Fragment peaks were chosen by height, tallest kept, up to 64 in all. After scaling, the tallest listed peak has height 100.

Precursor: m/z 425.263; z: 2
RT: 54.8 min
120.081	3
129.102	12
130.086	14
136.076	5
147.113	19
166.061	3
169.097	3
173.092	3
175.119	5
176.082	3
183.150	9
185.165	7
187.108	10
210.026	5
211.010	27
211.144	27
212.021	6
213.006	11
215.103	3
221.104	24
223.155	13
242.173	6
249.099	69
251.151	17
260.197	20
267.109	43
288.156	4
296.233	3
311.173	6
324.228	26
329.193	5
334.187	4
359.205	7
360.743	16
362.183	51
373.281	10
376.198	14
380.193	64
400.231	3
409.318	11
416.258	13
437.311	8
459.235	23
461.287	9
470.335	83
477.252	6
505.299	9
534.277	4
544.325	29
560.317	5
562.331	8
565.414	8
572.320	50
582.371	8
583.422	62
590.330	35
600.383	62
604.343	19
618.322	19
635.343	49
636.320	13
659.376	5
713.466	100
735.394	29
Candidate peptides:
  Q[+0.9840]HLPLIK (0.99)
Mods: deamidation on Q1; Elemental formula: C40H68N10O10; Calculated monoisotopic mass: 848.5120 Da; Source protein: Fibrinogen alpha chain (FGA, P02671); Residues: 219-225; Species: Homo sapiens; Measured neutral mass: 848.511 Da
Peak assignments:
120.081	3 "?"
129.102	12 "y1-H2O"
130.086	14 "y1-NH3"
136.076	5 "?"
147.113	19 "y1"
166.061	3 "?"
169.097	3 "?"
173.092	3 "?"
175.119	5 "?"
176.082	3 "?"
183.150	9 "internal LP-CO"
185.165	7 "?"
187.108	10 "?"
210.026	5 "?"
211.010	27 "?"
211.144	27 "internal LP"
212.021	6 "?"
213.006	11 "?"
215.103	3 "?"
221.104	24 "?"
223.155	13 "internal HL-CO"
242.173	6 "?"
249.099	69 "b2-H2O"
251.151	17 "internal HL"
260.197	20 "y2"
267.109	43 "b2"
288.156	4 "?"
296.233	3 "?"
311.173	6 "?"
324.228	26 "internal LPL"
329.193	5 "?"
334.187	4 "?"
359.205	7 "?"
360.743	16 "y6^2"
362.183	51 "b3-H2O"
373.281	10 "y3"
376.198	14 "?"
380.193	64 "b3"
400.231	3 "?"
409.318	11 "?"
416.258	13 "parent-H2O^2"
437.311	8 "internal LPLI"
459.235	23 "b4-H2O"
461.287	9 "internal HLPL"
470.335	83 "y4"
477.252	6 "?"
505.299	9 "?"
534.277	4 "?"
544.325	29 "?"
560.317	5 "?"
562.331	8 "?"
565.414	8 "?"
572.320	50 "b5-H2O"
582.371	8 "?"
583.422	62 "y5"
590.330	35 "b5"
600.383	62 "?"
604.343	19 "?"
618.322	19 "?"
635.343	49 "?"
636.320	13 "?"
659.376	5 "?"
713.466	100 "?"
735.394	29 "?"

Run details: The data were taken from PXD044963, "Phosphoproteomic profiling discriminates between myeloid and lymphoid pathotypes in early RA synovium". Derived from Homo sapiens. Conditions of this sample: material: synovial tissue biopsy; clinical group: rheumatoid arthritis, myeloid pathotype; treatment: none (treatment-naive); extract: total proteome. Proteins were cut into peptides with trypsin. Source instrument: Q Exactive.